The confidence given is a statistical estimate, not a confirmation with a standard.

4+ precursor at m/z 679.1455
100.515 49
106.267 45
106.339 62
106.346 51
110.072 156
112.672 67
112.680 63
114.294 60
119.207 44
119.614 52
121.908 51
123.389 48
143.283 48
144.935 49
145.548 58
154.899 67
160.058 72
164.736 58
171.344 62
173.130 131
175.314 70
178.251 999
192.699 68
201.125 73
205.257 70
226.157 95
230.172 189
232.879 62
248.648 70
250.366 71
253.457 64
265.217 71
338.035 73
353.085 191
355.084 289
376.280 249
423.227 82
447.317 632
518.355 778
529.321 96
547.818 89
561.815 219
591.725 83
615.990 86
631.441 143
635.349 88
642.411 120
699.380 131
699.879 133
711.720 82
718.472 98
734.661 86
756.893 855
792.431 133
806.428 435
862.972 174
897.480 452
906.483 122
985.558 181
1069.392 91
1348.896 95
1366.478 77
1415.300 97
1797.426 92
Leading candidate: [TMT6plex]-EAVIASGQHFQDVLSIASIAAK[TMT6plex] (firm)
Error: +11.5 ppm; Cleavages seen: 15 of 21; From protein: Putative cell wall binding repeat 2-containing protein (Dhaf_2155, B8FS51); Order taken from the database: E1-V3, A5-Q8, I16-A17
Fragment matches:
100.515 49 none
106.267 45 none
106.339 62 none
106.346 51 none
110.072 156 imm(H)
112.672 67 none
112.680 63 none
114.294 60 none
119.207 44 none
119.614 52 none
121.908 51 none
123.389 48 none
143.283 48 none
144.935 49 none
145.548 58 none
154.899 67 none
160.058 72 none
164.736 58 none
171.344 62 none
173.130 131 int LS-CO
175.314 70 none
178.251 999 none
192.699 68 none
201.125 73 int LS
205.257 70 none
226.157 95 none
230.172 189 tag ion
232.879 62 none
248.648 70 none
250.366 71 none
253.457 64 none
265.217 71 none
338.035 73 none
353.085 191 none
355.084 289 none
376.280 249 y1
423.227 82 none
447.317 632 y2
518.355 778 y3
529.321 96 b3
547.818 89 none
561.815 219 b9²⁺
591.725 83 none
615.990 86 none
631.441 143 y4
635.349 88 b10²⁺
642.411 120 b4
699.380 131 b11²⁺
699.879 133 b11²⁺ 13C
711.720 82 none
718.472 98 y5
734.661 86 none
756.893 855 b12²⁺
792.431 133 none
806.428 435 b13²⁺
862.972 174 b14²⁺
897.480 452 b15-H2O²⁺
906.483 122 b15²⁺
985.558 181 b8
1069.392 91 none
1348.896 95 none
1366.478 77 none
1415.300 97 none
1797.426 92 none

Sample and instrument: Biological source: Desulfitobacterium hafniense DCB-2. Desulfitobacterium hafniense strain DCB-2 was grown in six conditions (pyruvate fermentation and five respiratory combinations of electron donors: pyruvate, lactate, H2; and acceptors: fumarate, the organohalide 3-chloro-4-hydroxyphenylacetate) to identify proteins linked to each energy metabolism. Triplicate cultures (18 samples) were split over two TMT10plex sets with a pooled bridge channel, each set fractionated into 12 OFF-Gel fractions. Sample conditions: strain: DCB-2; material: cells; extract: OFF-Gel peptide fraction; fraction: 05. For digestion, trypsin was used. The peptide ions were fragmented by HCD; the mass spectrometer was Orbitrap Fusion Lumos.